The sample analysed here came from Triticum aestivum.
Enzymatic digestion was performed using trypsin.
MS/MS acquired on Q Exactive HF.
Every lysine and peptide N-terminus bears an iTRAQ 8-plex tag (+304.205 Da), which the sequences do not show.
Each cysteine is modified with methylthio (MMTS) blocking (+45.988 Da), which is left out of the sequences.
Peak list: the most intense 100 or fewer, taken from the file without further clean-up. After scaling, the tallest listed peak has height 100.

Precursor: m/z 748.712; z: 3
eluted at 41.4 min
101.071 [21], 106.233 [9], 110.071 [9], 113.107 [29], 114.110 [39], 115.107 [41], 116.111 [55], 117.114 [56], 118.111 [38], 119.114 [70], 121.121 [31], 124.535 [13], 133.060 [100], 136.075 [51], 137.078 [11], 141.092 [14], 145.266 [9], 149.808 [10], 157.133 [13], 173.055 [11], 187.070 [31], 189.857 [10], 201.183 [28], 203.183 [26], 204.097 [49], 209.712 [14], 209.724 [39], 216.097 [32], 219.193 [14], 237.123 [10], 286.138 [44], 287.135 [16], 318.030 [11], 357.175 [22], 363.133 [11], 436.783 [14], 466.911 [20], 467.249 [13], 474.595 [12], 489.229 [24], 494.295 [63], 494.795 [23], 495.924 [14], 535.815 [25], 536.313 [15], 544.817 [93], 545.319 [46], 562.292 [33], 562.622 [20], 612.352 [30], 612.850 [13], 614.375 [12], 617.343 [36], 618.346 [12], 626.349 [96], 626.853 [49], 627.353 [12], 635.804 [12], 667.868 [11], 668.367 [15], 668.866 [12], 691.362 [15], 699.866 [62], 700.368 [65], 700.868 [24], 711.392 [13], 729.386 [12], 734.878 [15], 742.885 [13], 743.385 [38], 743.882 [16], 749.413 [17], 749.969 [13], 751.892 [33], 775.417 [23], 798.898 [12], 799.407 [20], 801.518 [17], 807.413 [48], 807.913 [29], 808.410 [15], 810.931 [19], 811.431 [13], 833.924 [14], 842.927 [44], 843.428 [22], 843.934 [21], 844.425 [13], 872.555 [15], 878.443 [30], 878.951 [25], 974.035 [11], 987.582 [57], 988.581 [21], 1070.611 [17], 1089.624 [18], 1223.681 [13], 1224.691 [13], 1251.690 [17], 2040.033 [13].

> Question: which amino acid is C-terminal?
Residue: asparagine (N).

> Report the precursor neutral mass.
It is 2243.114 Da, since (m/z − 1.00728) × 3 gives that value.

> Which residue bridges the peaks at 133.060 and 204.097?
A residue mass of 71.037, that of alanine (A), matches the observed gap of 71.037.

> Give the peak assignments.
y1 +N = 133.060 | y2 +A = 204.097 | y5 +LGD = 489.229 | b4 = 801.518 | b5 +A = 872.555 | b5++ = 436.783 | b6 +D = 987.582 | b6++ = 494.295 | b7++ +T = 544.817 | b8 +Y = 1251.690 | b8++ = 626.349 | b9++ +M[+15.9949] = 699.866 | b10++ +S = 743.385 | b11++ +Q = 807.413 | b12++ +A = 842.927 | b13++ +A = 878.443 | y2-NH3 = 187.070 | b7-H2O = 1070.611 | b7-H2O++ = 535.815 | b8-H2O++ = 617.343 | b9-NH3++ = 691.362 | b11-NH3++ = 798.898 | b12-H2O++ = 833.924 | internal-GD = 173.055 | internal-SQ = 216.097 | internal-LGD = 286.138 | internal-SQA = 287.135 | internal-ALGD = 357.175 | internal-M[+15.9949]SQ = 363.133 | imm(Q) = 101.071 | imm(Y) = 136.075 | reporter = 113.107 | reporter = 114.110 | reporter = 115.107 | reporter = 116.111 | reporter = 117.114 | reporter = 118.111 | reporter = 119.114 | reporter = 121.121 | imm(Y) isotope = 137.078 | b6++ isotope = 494.795 | b7-H2O++ isotope = 536.313 | b7++ isotope = 545.319 | b8++ isotope = 626.853 | b8++ 2nd isotope = 627.353 | b9++ isotope = 700.368 | b9++ 2nd isotope = 700.868 | b10++ isotope = 743.882 | b11++ isotope = 807.913 | b11++ 2nd isotope = 808.410 | b12++ isotope = 843.428 | b12++ 2nd isotope = 843.934 | b13++ isotope = 878.951 | b6 isotope = 988.581

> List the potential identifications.
1. RVQLADTYM[+15.9949]SQAALGDAN	0.99